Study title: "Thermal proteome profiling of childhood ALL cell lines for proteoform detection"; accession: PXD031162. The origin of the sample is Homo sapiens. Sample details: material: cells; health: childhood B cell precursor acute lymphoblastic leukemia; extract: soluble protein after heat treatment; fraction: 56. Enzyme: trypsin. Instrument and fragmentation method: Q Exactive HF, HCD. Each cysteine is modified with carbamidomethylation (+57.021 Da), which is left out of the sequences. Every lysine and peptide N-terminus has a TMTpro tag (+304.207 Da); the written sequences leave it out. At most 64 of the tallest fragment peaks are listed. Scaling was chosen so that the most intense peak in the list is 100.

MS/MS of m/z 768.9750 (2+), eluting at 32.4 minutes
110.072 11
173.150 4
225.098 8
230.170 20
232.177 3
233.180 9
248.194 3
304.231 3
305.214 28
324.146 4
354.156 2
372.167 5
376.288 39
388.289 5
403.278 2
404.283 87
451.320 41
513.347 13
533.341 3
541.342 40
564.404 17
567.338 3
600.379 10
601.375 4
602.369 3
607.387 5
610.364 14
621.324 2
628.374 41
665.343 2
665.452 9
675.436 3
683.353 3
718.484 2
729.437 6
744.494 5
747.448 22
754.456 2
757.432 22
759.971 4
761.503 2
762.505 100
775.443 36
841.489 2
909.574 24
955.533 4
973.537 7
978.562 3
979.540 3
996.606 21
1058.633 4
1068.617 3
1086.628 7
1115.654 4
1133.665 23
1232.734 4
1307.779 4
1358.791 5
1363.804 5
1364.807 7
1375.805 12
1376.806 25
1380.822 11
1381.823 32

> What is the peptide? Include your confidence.
#1 VHSFPTLK, 0.99

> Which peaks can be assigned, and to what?
451.320 y1; 564.404 y2; 665.452 y3; 762.505 y4; 909.574 y5; 996.606 y6; 1133.665 y7; 567.338 y7^2+; 404.283 b1; 541.342 b2; 628.374 b3; 775.443 b4; 973.537 b6; 1086.628 b7; 744.494 y4-18; 1115.654 y7-18; 610.364 b3-18; 757.432 b4-18; 955.533 b6-18; 1068.617 b7-18; 376.288 a1; 513.347 a2; 600.379 a3; 747.448 a4; 1058.633 a7; 759.971 precursor-18^2+; 225.098 internal HS; 354.156 internal HSF-18; 372.167 internal HSF; 110.072 imm(H); 305.214 tag ion

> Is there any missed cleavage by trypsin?
No, none.

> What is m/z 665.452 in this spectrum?
The peak at m/z 665.452 is y3: the last 3 residues (TLK), charge 1+.

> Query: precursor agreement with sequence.
Since the calculated m/z is 768.9733, the error works out to +2.2 ppm.

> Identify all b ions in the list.
b1, b2, b3, b4, b6 and b7.